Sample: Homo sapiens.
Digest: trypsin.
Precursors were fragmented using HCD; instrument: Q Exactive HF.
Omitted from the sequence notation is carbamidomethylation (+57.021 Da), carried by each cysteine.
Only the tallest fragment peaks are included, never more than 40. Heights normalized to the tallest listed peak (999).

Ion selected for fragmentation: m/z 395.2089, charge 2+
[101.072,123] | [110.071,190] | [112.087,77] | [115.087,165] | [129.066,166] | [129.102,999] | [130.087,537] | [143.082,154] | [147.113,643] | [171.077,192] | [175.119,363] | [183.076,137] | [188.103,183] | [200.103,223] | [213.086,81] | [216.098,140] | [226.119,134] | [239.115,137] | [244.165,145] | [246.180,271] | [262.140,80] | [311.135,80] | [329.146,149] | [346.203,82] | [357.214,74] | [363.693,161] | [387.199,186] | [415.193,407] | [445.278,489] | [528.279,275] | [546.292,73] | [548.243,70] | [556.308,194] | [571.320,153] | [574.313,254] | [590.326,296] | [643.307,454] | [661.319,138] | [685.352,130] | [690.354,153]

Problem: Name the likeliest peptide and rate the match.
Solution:
1) KDGLGGDK, strong
2) NTEAQVK, very weak

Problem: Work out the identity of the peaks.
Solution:
- y1, 147.113
- y2, 262.140
- y6, 546.292
- y7, 661.319
- b6, 528.279
- b7, 643.307
- y1-H2O, 129.102
- y1-NH3, 130.087
- b2-H2O, 226.119

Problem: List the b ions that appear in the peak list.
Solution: b6 and b7.

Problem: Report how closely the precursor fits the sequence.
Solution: The calculated value is m/z 395.2087, and the resulting error is +0.5 ppm.